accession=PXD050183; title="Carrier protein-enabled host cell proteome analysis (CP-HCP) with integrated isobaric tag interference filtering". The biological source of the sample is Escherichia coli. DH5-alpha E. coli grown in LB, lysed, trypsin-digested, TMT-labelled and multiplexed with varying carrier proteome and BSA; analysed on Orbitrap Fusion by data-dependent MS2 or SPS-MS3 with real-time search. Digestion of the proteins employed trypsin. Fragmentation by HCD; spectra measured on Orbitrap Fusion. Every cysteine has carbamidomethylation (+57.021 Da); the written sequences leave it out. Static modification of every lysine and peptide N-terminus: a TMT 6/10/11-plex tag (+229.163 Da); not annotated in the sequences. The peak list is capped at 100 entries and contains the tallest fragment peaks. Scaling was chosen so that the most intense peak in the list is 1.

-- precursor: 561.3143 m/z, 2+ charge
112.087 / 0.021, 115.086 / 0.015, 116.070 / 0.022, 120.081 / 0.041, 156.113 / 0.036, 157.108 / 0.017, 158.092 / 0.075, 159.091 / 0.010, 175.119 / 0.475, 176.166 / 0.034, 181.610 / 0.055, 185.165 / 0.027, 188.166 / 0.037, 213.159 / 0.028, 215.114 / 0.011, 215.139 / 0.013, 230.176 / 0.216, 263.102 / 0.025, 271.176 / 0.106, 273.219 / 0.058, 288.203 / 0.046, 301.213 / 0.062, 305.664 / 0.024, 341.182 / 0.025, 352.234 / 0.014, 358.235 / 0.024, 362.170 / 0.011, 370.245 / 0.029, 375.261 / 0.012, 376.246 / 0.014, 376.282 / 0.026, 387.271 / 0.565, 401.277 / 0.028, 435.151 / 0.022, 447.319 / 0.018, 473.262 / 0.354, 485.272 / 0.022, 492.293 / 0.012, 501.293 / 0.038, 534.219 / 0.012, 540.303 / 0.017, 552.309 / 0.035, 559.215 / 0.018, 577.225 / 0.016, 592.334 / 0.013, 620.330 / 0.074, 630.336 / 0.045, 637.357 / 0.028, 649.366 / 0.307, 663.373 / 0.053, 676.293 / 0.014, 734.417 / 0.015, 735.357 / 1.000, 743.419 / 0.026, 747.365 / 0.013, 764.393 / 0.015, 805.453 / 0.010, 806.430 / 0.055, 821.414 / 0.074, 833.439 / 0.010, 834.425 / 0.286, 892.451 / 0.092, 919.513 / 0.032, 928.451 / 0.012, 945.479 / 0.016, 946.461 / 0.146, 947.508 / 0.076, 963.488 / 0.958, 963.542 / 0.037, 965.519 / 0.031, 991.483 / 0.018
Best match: AGDFDVLR, near certain, 99%
Chemical formula: C47[13C]4H81N12[15N]O15
Precursor error: +5.4 ppm
Backbone bonds with an ion: 7 of 7
Protein match: Aminopeptidase N (pepN, P04825)
Assignments: 112.087 is imm. R-17 | 120.081 is imm. F | 157.108 is y1-18 | 158.092 is y1-17 | 175.119 is y1 | 185.165 is internal VL-28 | 213.159 is internal VL | 263.102 is internal DF | 271.176 is y2-17 | 288.203 is y2 | 358.235 is b2 | 362.170 is internal FDV | 370.245 is y3-17 | 387.271 is y3 | 435.151 is internal GDFD | 473.262 is b3 | 485.272 is y4-17 | 552.309 is precursor-18^2 | 592.334 is a4 | 620.330 is b4 | 649.366 is y5 | 735.357 is b5 | 747.365 is y6-17 | 764.393 is y6 | 806.430 is a6 | 821.414 is y7 | 834.425 is b6 | 919.513 is a7 | 947.508 is b7